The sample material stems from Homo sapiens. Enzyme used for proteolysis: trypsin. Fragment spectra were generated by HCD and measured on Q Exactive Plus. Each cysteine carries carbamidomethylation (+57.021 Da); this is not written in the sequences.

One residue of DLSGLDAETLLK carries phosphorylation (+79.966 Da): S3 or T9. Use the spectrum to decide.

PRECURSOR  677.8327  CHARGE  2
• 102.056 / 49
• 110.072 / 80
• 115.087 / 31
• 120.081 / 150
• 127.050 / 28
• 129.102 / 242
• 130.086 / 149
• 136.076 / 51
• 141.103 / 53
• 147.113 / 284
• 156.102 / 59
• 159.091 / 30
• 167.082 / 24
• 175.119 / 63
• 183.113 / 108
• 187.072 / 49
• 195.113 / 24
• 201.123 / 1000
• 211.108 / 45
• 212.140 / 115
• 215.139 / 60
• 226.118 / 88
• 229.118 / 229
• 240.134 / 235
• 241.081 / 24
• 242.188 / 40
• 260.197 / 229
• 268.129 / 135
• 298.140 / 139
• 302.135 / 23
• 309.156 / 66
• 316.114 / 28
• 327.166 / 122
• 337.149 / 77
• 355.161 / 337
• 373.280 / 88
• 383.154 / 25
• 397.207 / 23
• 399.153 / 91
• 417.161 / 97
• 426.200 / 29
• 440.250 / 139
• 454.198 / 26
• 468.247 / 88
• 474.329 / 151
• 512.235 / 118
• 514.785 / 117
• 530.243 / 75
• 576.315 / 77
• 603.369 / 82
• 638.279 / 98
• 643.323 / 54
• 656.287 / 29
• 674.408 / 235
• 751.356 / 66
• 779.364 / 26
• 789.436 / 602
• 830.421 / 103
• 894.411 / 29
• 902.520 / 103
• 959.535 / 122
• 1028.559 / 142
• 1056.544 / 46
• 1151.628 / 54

S3 is the site: DLS[+79.9663]GLDAETLLK. For y4 at 474.329, y6 at 674.408 and y7 at 789.436, S3 gives a match and placement on T9 gives none.

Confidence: 99%
Fragment ions:
201.123,a2
789.436,y7
355.161,b4-98
147.113,y1
129.102,y1-18
674.408,y6
229.118,b2
260.197,y2
474.329,y4
130.086,y1-17
1028.559,y10-98
298.140,b3-98
959.535,y9
514.785,y10-98^2
902.520,y8
417.161,int(DAET)
468.247,b5-98
373.280,y3
603.369,y5
215.139,int(TL)
102.056,Imm-E
187.072,int(DA)
211.108,b2-18
242.188,y2-18
316.114,int(DAE)
302.135,int(AET)